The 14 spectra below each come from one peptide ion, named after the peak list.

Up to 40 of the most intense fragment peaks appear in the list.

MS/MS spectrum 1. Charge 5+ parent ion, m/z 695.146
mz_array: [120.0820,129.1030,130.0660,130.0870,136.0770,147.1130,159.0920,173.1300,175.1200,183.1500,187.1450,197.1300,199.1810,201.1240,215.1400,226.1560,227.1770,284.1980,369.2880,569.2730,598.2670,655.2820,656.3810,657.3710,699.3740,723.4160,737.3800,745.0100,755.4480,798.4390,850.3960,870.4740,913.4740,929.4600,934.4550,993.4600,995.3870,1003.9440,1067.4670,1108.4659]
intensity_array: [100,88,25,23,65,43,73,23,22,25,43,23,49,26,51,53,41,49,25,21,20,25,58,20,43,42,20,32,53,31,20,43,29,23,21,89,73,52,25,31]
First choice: ITEQAGVVLTLDPKPIEGDWNGAGC[+57.0215]HTNYSTK 90%
Share of listed intensity explained: 39%; Backbone bonds with an ion: 9 of 31; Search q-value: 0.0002; Order not fixed by the main ion series: I1-T2, E3-V7, L9-K14, P15-W20, G22-A23, G24-C25, H26-T31
Interpreted peaks:
129.1030: y1-H2O
130.0870: y1-NH3
136.0770: imm. Y
147.1130: y1
159.0920: y3-H2O^2
187.1450: a2
197.1300: b2-H2O
215.1400: b2
598.2670: y11^2
655.2820: y12^2
699.3740: b7
798.4390: b8
850.3960: y7
1003.9440: y18^2
1067.4670: y9

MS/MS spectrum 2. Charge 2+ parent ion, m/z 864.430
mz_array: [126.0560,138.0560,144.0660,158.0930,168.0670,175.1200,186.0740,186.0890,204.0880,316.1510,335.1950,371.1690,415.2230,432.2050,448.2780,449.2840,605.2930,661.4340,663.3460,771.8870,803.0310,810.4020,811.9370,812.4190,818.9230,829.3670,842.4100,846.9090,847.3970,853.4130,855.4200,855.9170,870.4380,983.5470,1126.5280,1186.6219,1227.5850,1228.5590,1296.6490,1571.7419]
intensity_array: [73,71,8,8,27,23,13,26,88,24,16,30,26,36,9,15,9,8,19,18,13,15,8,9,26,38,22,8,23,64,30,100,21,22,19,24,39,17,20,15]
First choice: NAGQITC[+57.0215]LPGQRPC[+57.0215]R 90%
Share of listed intensity explained: 40%; Backbone bonds with an ion: 5 of 14; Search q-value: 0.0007; Order not fixed by the main ion series: N1-A2, G3-Q4, I5-L8, P9-R12, P13-C14
Interpreted peaks:
158.0930: a2
175.1200: y1
186.0890: b2
371.1690: b4
432.2050: y3
771.8870: y13^2
853.4130: y7-NH3
855.4200: precursor-H2O^2
855.9170: precursor-NH3^2
870.4380: y7
1126.5280: y9-NH3
1227.5850: y10-NH3
1296.6490: b12

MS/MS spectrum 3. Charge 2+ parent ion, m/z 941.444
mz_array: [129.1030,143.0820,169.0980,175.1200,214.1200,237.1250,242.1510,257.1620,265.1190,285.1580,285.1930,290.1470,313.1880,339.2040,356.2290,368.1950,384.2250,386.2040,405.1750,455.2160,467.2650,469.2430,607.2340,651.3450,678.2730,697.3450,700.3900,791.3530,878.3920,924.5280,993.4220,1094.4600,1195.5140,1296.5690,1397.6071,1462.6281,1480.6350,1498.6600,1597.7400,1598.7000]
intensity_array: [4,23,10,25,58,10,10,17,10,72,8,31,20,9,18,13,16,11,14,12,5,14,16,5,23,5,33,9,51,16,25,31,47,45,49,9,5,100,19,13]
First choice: AAAAVTTTTTDSLASDDDR 99%
Share of listed intensity explained: 80%; Backbone bonds with an ion: 16 of 18; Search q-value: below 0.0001; Order not fixed by the main ion series: S15-D16
Interpreted peaks:
143.0820: b2
175.1200: y1
214.1200: b3
242.1510: internal-AAV
257.1620: a4
285.1580: b4
290.1470: y2
313.1880: internal-AAAV
356.2290: a5
384.2250: b5
405.1750: y3
467.2650: b6-H2O
607.2340: y5
678.2730: y6
791.3530: y7
878.3920: y8
993.4220: y9
1094.4600: y10
1195.5140: y11
1296.5690: y12
1397.6071: y13
1480.6350: y14-H2O
1498.6600: y14
1597.7400: y15

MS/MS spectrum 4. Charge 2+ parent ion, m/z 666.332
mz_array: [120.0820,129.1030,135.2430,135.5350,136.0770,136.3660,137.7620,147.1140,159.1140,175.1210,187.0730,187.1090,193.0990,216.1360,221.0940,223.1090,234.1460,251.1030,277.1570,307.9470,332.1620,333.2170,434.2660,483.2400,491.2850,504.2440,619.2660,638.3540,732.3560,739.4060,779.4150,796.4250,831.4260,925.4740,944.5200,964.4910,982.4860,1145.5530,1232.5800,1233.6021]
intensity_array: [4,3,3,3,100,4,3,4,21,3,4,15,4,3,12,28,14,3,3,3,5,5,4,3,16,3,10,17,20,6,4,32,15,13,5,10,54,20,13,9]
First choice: VSYGEGTFGTVSK 99%
Share of listed intensity explained: 82%; Backbone bonds with an ion: 12 of 12; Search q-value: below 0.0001; Order not fixed by the main ion series: none
Interpreted peaks:
120.0820: imm. F
129.1030: y1-H2O
136.0770: imm. Y
147.1140: y1
159.1140: a2
187.0730: internal-GE
187.1090: b2
193.0990: internal-YG-CO
216.1360: y2-H2O
221.0940: internal-YG
223.1090: internal-SY-CO
234.1460: y2
251.1030: internal-SY
332.1620: b3-H2O
333.2170: y3
434.2660: y4
483.2400: y10-NH3^2
491.2850: y5
638.3540: y6
739.4060: y7
796.4250: y8
925.4740: y9
964.4910: y10-H2O
982.4860: y10
1145.5530: y11
1232.5800: y12

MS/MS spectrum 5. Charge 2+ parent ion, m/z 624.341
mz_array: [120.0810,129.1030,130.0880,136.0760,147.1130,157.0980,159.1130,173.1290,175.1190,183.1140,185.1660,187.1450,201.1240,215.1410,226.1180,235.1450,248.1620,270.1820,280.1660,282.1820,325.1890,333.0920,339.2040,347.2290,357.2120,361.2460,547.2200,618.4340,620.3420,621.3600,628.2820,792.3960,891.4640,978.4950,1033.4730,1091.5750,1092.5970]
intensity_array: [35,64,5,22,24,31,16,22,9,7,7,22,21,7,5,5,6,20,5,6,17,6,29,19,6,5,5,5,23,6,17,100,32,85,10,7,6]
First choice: GVISVGDC[+57.0215]LTVK 99%
Share of listed intensity explained: 73%; Backbone bonds with an ion: 7 of 11; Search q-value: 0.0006; Order not fixed by the main ion series: G1-V2, G6-D7, C8-L9, T10-V11
Interpreted peaks:
129.1030: a2
130.0880: y1-NH3
147.1130: y1
157.0980: b2
173.1290: internal-IS-CO
183.1140: internal-IS-H2O
187.1450: internal-LT-CO
201.1240: internal-IS
215.1410: internal-LT
270.1820: b3
339.2040: b4-H2O
347.2290: y3
357.2120: b4
620.3420: y5
792.3960: y7
891.4640: y8
978.4950: y9
1091.5750: y10

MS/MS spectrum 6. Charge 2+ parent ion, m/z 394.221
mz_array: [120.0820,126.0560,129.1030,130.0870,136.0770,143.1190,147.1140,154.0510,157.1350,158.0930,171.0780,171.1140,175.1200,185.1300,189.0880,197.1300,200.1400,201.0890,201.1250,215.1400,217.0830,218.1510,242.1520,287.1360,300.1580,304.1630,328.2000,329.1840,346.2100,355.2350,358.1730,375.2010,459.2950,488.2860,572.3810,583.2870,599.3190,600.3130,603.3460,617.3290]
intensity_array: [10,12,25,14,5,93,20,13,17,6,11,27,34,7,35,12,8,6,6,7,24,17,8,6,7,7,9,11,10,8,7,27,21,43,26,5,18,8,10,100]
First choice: AVELAER 98%
Share of listed intensity explained: 55%; Backbone bonds with an ion: 5 of 6; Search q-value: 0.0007; Order not fixed by the main ion series: A1-V2
Interpreted peaks:
143.1190: a2
157.1350: internal-LA-CO
158.0930: y1-NH3
171.1140: b2
175.1200: y1
185.1300: internal-LA
201.0890: internal-AE
287.1360: y2-NH3
300.1580: b3
304.1630: y2
358.1730: y3-NH3
375.2010: y3
488.2860: y4
599.3190: y5-H2O
617.3290: y5

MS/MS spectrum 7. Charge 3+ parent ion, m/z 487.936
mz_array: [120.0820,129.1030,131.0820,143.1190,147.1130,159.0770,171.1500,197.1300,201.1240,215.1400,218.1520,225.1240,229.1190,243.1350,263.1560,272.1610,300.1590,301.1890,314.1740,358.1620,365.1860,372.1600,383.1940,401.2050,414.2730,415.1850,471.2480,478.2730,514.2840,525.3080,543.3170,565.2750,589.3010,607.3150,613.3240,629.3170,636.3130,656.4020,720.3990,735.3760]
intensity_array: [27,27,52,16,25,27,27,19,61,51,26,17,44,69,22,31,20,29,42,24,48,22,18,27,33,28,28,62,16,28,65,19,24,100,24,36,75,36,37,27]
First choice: SALELDLLEIM[+15.9949]AK 90%; else SALELDLLEIMSK 10%
More than one sequence is compatible with the scan.
Share of listed intensity explained: 75%; Backbone bonds with an ion: 11 of 12; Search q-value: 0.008; Order not fixed by the main ion series: S1-A2
Interpreted peaks (top candidate):
129.1030: y1-H2O
131.0820: a2
147.1130: y1
159.0770: b2
201.1240: y2-NH3
215.1400: internal-LE-CO
218.1520: y2
225.1240: internal-LE-H2O
229.1190: internal-LD
243.1350: internal-LE
272.1610: b3
301.1890: y3-CH4SO
314.1740: internal-ALE
358.1620: internal-ELD
365.1860: y3
383.1940: b4-H2O
401.2050: b4
414.2730: y4-CH4SO
471.2480: internal-LELD
478.2730: y4
514.2840: b5
543.3170: y5-CH4SO
589.3010: y5-H2O
607.3150: y5
629.3170: b6
656.4020: y6-CH4SO
720.3990: y6

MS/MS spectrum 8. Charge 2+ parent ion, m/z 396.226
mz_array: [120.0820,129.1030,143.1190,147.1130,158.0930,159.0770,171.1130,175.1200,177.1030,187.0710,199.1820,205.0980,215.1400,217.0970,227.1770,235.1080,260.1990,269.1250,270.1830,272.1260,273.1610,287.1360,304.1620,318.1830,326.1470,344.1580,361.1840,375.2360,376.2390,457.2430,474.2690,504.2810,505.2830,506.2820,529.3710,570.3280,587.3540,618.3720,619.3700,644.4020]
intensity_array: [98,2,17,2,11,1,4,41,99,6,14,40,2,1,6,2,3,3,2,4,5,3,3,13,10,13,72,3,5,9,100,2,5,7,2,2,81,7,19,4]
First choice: GFLLGER 99%
Share of listed intensity explained: 88%; Backbone bonds with an ion: 5 of 6; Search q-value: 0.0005; Order not fixed by the main ion series: G1-F2
Interpreted peaks:
120.0820: imm. F
143.1190: internal-LG-CO
158.0930: y1-NH3
159.0770: internal-GE-CO
171.1130: internal-LG
175.1200: y1
177.1030: a2
187.0710: internal-GE
199.1820: internal-LL-CO
205.0980: b2
227.1770: internal-LL
287.1360: y2-NH3
304.1620: y2
318.1830: b3
344.1580: y3-NH3
361.1840: y3
457.2430: y4-NH3
474.2690: y4
570.3280: y5-NH3
587.3540: y5

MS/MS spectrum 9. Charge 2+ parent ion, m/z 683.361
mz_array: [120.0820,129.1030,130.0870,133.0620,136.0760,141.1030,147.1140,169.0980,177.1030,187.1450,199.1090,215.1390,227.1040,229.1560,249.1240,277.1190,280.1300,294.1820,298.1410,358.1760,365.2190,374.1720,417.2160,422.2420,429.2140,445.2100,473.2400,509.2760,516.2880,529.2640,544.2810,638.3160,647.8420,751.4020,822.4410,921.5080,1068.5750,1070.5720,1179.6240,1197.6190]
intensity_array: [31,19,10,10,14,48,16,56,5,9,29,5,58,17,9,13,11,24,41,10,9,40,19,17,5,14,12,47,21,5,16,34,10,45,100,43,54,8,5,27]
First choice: APEFVALESGAFK 99%
Share of listed intensity explained: 91%; Backbone bonds with an ion: 12 of 12; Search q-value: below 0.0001; Order not fixed by the main ion series: none
Interpreted peaks:
120.0820: imm. F
129.1030: y1-H2O
130.0870: y1-NH3
141.1030: a2
147.1140: y1
169.0980: b2
199.1090: internal-PE-CO
227.1040: internal-PE
249.1240: internal-EF-CO
277.1190: internal-EF
280.1300: b3-H2O
294.1820: y2
298.1410: b3
365.2190: y3
374.1720: internal-PEF
417.2160: a4
422.2420: y4
445.2100: b4
473.2400: internal-PEFV
509.2760: y5
516.2880: a5
544.2810: b5
638.3160: y6
647.8420: y12^2
751.4020: y7
822.4410: y8
921.5080: y9
1068.5750: y10
1179.6240: y11-H2O
1197.6190: y11

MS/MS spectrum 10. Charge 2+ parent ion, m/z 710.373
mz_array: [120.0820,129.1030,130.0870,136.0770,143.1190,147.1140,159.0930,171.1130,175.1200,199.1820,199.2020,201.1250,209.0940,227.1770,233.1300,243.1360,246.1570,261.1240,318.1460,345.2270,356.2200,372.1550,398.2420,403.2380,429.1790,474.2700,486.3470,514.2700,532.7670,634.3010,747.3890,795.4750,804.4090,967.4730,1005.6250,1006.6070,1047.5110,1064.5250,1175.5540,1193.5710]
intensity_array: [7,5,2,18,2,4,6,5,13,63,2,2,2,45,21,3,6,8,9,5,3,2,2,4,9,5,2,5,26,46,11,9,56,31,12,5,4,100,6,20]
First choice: LLEPYGIC[+57.0215]EVAR 99%
Share of listed intensity explained: 85%; Backbone bonds with an ion: 10 of 11; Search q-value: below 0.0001; Order not fixed by the main ion series: none
Interpreted peaks:
136.0770: imm. Y
143.1190: internal-GI-CO
171.1130: internal-GI
175.1200: y1
199.1820: a2
227.1770: b2
233.1300: internal-PY-CO
243.1360: internal-LE
246.1570: y2
261.1240: internal-PY
318.1460: internal-PYG
345.2270: y3
356.2200: b3
474.2700: y4
532.7670: y9^2
634.3010: y5
747.3890: y6
804.4090: y7
967.4730: y8
1064.5250: y9
1175.5540: y10-H2O
1193.5710: y10

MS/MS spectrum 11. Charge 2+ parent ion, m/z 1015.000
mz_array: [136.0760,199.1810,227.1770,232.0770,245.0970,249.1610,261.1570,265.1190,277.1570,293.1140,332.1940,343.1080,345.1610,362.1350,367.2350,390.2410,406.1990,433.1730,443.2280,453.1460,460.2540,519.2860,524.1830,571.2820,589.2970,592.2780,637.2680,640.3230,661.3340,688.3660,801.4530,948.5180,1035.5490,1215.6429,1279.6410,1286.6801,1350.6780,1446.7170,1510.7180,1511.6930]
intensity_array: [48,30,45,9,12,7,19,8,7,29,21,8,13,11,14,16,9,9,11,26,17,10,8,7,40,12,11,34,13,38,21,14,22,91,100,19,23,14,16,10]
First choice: LLYEC[+57.0215]APM[+15.9949]SFIVEQAGGK 99%
Share of listed intensity explained: 88%; Backbone bonds with an ion: 13 of 17; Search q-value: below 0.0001; Order not fixed by the main ion series: P7-M8, G16-K18
Interpreted peaks:
136.0760: imm. Y
199.1810: a2
227.1770: b2
232.0770: internal-C[+57.0215]A
245.0970: internal-PM[+15.9949]
249.1610: internal-LY-CO
261.1570: y3
265.1190: internal-YE-CO
277.1570: internal-LY
293.1140: internal-YE
332.1940: y4
390.2410: b3
406.1990: internal-LYE
443.2280: y5-NH3
453.1460: internal-YEC[+57.0215]
460.2540: y5
519.2860: b4
524.1830: internal-YEC[+57.0215]A
571.2820: y6-H2O
589.2970: y6
640.3230: y12^2
688.3660: y7
801.4530: y8
948.5180: y9
1035.5490: y10
1215.6429: y12-CH4SO
1279.6410: y12
1286.6801: y13-CH4SO
1350.6780: y13
1446.7170: y14-CH4SO
1510.7180: y14

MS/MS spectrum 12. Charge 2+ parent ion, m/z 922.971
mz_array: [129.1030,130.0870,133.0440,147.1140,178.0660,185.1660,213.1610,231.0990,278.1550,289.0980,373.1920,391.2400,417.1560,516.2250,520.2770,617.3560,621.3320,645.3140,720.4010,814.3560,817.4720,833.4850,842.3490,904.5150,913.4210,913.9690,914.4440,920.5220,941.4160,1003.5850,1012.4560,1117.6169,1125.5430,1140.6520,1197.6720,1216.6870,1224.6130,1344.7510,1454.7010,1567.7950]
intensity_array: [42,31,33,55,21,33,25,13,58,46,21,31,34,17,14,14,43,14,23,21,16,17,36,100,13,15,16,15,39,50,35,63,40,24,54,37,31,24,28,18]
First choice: GTTDC[+57.0215]LGHVALVTELMK 99%
Share of listed intensity explained: 72%; Backbone bonds with an ion: 10 of 16; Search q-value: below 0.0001; Order not fixed by the main ion series: G1-L6, T13-E14
Interpreted peaks:
129.1030: y1-H2O
130.0870: y1-NH3
133.0440: imm. C(cam)
147.1140: y1
185.1660: internal-LV-CO
213.1610: internal-LV
231.0990: internal-TE
278.1550: y2
391.2400: y3
621.3320: y5
720.4010: y6
814.3560: a8
833.4850: y7
842.3490: b8
904.5150: y8
913.4210: a9
913.9690: precursor-H2O^2
941.4160: b9
1003.5850: y9
1012.4560: b10
1125.5430: b11
1140.6520: y10
1197.6720: y11
1224.6130: b12
1454.7010: b14
1567.7950: b15

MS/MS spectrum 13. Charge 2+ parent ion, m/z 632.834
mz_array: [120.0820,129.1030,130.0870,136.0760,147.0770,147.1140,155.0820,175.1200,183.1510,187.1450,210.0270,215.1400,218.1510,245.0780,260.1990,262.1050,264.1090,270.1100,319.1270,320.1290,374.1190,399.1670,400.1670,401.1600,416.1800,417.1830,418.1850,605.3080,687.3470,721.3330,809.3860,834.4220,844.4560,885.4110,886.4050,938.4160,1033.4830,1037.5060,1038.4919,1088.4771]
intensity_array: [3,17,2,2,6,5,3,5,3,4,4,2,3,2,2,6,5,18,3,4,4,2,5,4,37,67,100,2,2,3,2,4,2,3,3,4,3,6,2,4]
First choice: KVVEEFNASNK 90%
Share of listed intensity explained: 10%; Backbone bonds with an ion: 4 of 10; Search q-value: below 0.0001; Order not fixed by the main ion series: K1-V2, E5-N10
Interpreted peaks:
120.0820: imm. F
129.1030: y1-H2O
130.0870: y1-NH3
147.1140: y1
809.3860: y7
938.4160: y8
1037.5060: y9

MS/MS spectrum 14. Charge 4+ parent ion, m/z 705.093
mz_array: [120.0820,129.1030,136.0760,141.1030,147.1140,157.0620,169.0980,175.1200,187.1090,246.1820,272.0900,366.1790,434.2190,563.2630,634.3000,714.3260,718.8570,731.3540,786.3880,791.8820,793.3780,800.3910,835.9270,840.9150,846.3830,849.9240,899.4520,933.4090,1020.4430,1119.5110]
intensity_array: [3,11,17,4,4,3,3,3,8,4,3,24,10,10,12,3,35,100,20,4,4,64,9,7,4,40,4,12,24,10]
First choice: KKEEAIEHLGADDYVVSSDPAEMQR 99%
Share of listed intensity explained: 89%; Backbone bonds with an ion: 12 of 24; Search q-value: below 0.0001; Order not fixed by the main ion series: E3-D13, M23-Q24
Interpreted peaks:
129.1030: b2^2
136.0760: imm. Y
141.1030: internal-PA-CO
169.0980: internal-PA
175.1200: y1
187.1090: internal-VS
366.1790: y6^2
434.2190: y3
563.2630: y4
634.3000: y5
714.3260: y6-NH3
718.8570: b13^2
731.3540: y6
791.8820: b14-NH3^2
800.3910: b14^2
840.9150: b15-H2O^2
846.3830: y7
849.9240: b15^2
899.4520: b16^2
933.4090: y8
1020.4430: y9
1119.5110: y10

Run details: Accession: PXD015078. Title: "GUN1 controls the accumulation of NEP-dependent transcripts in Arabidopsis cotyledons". The sample derives from Arabidopsis thaliana. The protein sample was treated with trypsin for digestion. What were the spectra measured on? Q Exactive.